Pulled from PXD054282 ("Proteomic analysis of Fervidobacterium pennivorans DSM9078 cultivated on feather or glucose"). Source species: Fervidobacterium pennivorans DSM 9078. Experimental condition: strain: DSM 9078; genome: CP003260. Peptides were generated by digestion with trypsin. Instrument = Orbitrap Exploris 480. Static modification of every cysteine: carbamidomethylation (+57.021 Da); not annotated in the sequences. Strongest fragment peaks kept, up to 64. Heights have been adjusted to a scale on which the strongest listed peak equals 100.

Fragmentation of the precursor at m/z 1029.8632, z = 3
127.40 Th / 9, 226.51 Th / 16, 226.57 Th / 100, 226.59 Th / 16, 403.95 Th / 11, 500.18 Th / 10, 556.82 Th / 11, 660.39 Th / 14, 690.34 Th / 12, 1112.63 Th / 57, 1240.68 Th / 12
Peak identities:
y9²⁺ 556.82
y5 660.39
y9 1112.63
y10 1240.68
Proposed peptide: QQILLQSSM[+15.9949]SM[+15.9949]LAQANAQPQQVLQLMR (prob. 0.60)